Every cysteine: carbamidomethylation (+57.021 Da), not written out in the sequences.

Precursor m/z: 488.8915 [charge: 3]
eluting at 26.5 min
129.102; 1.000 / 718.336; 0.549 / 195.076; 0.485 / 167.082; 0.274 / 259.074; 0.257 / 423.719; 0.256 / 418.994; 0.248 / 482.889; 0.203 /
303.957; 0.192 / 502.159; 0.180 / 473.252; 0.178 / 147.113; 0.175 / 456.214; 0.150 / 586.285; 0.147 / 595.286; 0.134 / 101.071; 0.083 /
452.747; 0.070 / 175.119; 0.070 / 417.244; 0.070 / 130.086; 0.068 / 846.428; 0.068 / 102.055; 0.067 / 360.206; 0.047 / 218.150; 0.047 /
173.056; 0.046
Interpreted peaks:
129.10 y1-H2O
718.34 y7
259.07 b2-NH3
423.72 y8++
482.89 prec-H2O+++
502.16 b4-H2O
473.25 y9++
147.11 y1
586.29 y11-H2O++
595.29 y11++
101.07 a1
417.24 y4
130.09 y1-NH3
846.43 y8
102.06 Imm-E
218.15 y2
173.06 internal GD
Leading candidate: QM(+15.99)EDVKGDEAQAK
Confidence: 99%
Calculated mass: 1463.6562 Da | Mass error: -2.4 ppm | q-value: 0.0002 | Source protein: Cingulin-like protein 1 (Cgnl1, Q6AW69) | Residues: 847-859 | Protein's organism: Mus musculus

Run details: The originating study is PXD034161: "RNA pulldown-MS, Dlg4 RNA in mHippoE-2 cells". Biological source: Mus musculus. Enzymatic digestion was performed using trypsin. Instrument for these spectra: Q Exactive HF.